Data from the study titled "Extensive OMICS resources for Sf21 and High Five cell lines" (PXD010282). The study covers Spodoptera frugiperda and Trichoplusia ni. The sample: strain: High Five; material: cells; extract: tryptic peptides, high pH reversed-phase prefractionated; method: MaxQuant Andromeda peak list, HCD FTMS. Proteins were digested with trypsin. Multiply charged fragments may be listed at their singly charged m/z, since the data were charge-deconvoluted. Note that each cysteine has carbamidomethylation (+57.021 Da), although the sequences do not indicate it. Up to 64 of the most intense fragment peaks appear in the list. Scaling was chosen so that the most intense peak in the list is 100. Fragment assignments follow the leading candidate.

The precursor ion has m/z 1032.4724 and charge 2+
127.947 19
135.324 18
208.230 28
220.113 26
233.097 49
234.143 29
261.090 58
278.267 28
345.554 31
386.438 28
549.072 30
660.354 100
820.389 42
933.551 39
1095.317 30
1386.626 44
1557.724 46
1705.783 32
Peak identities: 234.143 [y2+ +SK] | 660.354 [y6+] | 820.389 [y7+ +C] | 1386.626 [y12+] | 1557.724 [y14+ +GN] | 261.090 [b2+ +EM] | 233.097 [a2+]
Sequence: EMVFGNCGVLHCPSLESK (prob. 90%)
Precursor mass error: +1.4 ppm | Share of listed intensity explained: 54% | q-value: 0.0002 | Precursor neutral mass: 2062.930 Da | Residues whose order the peaks leave open: E1-M2, V3-F4, G5-N6, C7-H11, P13-E16, S17-K18